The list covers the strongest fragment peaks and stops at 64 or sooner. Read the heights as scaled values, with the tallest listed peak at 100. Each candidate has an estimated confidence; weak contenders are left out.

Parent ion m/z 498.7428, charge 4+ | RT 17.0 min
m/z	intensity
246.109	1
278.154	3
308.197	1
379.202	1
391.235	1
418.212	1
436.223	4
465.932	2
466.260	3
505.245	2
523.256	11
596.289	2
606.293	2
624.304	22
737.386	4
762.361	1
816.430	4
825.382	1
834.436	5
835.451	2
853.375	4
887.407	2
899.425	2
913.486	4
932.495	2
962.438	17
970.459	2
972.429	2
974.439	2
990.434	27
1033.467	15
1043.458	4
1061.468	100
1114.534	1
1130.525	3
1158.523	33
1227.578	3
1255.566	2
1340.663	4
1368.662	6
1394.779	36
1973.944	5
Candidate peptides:
  SSHRQPC[Carbamidomethyl]HAPPLTSGTMK, probability 0.99
Mods: carbamidomethylation on C7; Formula: C82H134N28O26S2; Calculated monoisotopic mass: 1990.9465 Da; Share of listed intensity explained: 78%; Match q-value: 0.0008; Measured neutral mass: 1990.942 Da
Identified fragments: 246.109 int TSG; 278.154 y2; 308.197 int PPL; 379.202 y3; 418.212 y4-H2O; 436.223 y4; 505.245 y5-H2O; 523.256 y5; 596.289 b5; 606.293 y6-H2O; 624.304 y6; 737.386 y7; 816.430 y8-H2O; 825.382 a7; 834.436 y8; 853.375 b7; 913.486 y9-H2O; 962.438 a8; 972.429 b8-H2O; 990.434 b8; 1043.458 b9-H2O; 1061.468 b9; 1130.525 a10; 1158.523 b10; 1227.578 a11; 1255.566 b11; 1340.663 a12; 1368.662 b12

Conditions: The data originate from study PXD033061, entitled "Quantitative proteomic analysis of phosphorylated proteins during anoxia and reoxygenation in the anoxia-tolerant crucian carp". Taxon: Carassius carassius. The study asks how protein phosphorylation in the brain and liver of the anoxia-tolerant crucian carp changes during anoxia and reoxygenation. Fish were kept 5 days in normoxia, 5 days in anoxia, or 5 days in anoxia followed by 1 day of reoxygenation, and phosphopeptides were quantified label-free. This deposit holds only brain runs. Brain tissue lysed, acetone-precipitated, reduced, alkylated and trypsin-digested; phosphopeptides enriched on TiO2; nano-LC C18 50 cm, 180 min gradient; Q Exactive data-dependent top-10 HCD, label-free quantitation. Sample conditions: material: brain; extract: phosphopeptides (TiO2 enrichment). Proteins were proteolysed with trypsin. Measured on Q Exactive.